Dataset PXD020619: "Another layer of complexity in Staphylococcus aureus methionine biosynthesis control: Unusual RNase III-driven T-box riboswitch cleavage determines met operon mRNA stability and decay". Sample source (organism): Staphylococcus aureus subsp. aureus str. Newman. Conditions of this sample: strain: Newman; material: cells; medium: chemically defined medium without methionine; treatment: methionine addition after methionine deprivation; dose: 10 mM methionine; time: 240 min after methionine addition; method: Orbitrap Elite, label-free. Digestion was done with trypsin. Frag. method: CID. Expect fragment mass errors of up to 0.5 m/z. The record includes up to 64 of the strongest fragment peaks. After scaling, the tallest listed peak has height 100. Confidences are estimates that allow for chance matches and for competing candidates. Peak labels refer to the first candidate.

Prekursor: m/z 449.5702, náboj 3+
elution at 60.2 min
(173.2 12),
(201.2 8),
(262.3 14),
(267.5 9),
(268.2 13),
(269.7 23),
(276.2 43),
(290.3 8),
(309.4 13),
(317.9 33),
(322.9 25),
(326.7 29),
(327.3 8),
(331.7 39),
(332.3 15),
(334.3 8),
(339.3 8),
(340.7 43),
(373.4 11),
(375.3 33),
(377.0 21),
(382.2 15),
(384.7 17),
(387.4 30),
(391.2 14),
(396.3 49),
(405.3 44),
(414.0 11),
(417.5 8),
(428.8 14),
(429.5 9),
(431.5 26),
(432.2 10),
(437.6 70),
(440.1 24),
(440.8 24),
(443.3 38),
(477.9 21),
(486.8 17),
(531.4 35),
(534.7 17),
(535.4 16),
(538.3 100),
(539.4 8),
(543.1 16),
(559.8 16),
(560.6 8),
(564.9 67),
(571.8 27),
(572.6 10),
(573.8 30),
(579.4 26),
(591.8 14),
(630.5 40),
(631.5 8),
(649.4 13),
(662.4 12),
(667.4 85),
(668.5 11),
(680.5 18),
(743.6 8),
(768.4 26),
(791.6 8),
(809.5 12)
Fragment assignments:
ion	m/z
y_2	262.3
y_3	375.3
y_4	538.3
y_4^2	269.7
y_5	667.4
y_5^2	334.3
y_6	768.4
y_6^2	384.7
y_9^2	573.8
y_10^2	630.5
b_2	201.2
b_5	579.4
b_5^2	290.3
b_6	680.5
b_6^2	340.7
b_7	809.5
b_7^2	405.3
b_8^2	486.8
b_6-H2O	662.4
b_7-H2O	791.6
b_7-H2O^2	396.3
b_8-H2O^2	477.9
a_2	173.2
y_4 iso1	539.4
y_5 iso1	668.5
Suggested sequence: SLHQLTEYIDK, probability 0.99
Modifications: none
Precursor mass error: +0.7 ppm
Intensity explained: 45%
Cleavages seen: 7 of 10
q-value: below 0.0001
From protein: Teichoic acid biosynthesis protein B (tagB, A0A0H3K6K9)